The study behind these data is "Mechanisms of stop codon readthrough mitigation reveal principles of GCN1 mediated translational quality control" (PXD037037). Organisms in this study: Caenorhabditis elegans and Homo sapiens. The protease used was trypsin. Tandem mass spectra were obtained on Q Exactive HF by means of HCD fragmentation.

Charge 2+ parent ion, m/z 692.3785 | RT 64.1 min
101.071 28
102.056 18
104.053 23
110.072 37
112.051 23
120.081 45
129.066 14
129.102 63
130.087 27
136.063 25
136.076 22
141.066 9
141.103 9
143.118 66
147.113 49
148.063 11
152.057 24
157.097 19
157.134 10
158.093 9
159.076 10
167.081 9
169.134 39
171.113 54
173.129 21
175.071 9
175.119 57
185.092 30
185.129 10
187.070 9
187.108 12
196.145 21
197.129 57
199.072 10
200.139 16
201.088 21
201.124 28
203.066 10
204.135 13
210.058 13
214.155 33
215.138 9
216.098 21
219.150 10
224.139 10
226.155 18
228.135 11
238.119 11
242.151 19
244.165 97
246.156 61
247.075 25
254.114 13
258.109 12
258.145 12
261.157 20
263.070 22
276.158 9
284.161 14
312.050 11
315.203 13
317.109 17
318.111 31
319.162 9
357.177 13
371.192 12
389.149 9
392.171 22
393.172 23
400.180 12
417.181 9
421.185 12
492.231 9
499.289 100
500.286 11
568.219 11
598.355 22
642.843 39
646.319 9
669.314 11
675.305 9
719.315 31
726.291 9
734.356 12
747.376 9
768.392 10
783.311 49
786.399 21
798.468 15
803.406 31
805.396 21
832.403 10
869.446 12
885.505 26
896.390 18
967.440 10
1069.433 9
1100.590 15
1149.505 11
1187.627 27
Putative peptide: VPSSQSSIVPSAPK (firm)
PTMs: none; Elemental formula: C60H102N16O21; Calculated mass: 1382.7405 Da; Precursor error: +1.4 ppm; Matched intensity: 33%; Bond coverage: 11 of 13; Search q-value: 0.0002; Protein match: RING-type E3 ubiquitin transferase (znf-598, A0A5K1ICF1); Residues: 773-786; Taxon: Caenorhabditis elegans; Precursor neutral mass: 1382.742 Da; Order taken from the database: S7-I8, P10-S11
Explained peaks: 101.071 immonium Q, 129.102 y(1)-H2O, 130.087 y(1)-NH3, 147.113 y(1), 169.134 a(2), 197.129 b(2), 226.155 y(2)-H2O, 244.165 y(2), 284.161 b(3), 315.203 y(3), 371.192 b(4), 400.180 internal PSSQ, 499.289 y(5), 598.355 y(6), 642.843 y(13)²⁺, 768.392 b(8)-H2O, 786.399 b(8), 798.468 y(8), 885.505 y(9), 1100.590 y(11), 1187.627 y(12)
Further peaks fit a co-eluting peptide: AVMDALGSAM[Oxidation]C[Carbamidomethyl]NK, charge 2, m/z 692.31; its peaks: 171.113 b(2), 261.157 y(2), 417.181 b(4), 421.185 y(3), 568.219 y(4), 726.291 y(6), 783.311 y(7), 896.390 y(8), 967.440 y(9)